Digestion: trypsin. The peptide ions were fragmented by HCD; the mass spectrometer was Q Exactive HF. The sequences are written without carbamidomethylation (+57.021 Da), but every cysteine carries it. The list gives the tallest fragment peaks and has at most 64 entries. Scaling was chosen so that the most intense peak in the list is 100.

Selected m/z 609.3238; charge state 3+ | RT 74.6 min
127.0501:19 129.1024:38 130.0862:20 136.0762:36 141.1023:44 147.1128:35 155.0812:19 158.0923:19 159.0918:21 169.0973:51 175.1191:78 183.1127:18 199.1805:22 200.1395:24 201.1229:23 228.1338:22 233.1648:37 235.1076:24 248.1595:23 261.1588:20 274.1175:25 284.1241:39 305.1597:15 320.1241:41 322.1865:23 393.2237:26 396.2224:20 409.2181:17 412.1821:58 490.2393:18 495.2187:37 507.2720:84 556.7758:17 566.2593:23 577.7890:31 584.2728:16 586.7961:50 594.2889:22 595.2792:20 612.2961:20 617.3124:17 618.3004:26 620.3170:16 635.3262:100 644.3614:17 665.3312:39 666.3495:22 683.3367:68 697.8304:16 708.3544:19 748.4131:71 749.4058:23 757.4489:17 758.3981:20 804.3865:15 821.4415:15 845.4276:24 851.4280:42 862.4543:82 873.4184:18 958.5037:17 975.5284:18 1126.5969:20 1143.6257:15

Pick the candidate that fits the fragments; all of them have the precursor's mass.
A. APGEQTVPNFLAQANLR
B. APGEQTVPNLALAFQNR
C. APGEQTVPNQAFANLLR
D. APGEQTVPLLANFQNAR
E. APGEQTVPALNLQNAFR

E
The b and y ion matches total 5 for A, 7 for B, 5 for C, 6 for D and 13 for E.

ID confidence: 99%
Ions assigned: 141.1023 is a2, 155.0812 is PG internal, 158.0923 is y1-NH3, 169.0973 is b2, 175.1191 is y1, 183.1127 is TV-H2O internal, 200.1395 is LN-CO internal, 201.1229 is TV internal, 228.1338 is LN internal, 284.1241 is PGE internal, 305.1597 is y2-NH3, 322.1865 is y2, 393.2237 is y3, 396.2224 is PALN internal, 412.1821 is PGEQ internal, 490.2393 is y4-NH3, 507.2720 is y4, 566.2593 is b6-H2O, 584.2728 is b6, 612.2961 is PGEQTV internal, 618.3004 is y5-NH3, 635.3262 is y5, 665.3312 is b7-H2O, 683.3367 is b7, 748.4131 is y6, 845.4276 is y7-NH3, 851.4280 is b9, 862.4543 is y7, 958.5037 is y8-NH3, 975.5284 is y8, 1126.5969 is y10-NH3, 1143.6257 is y10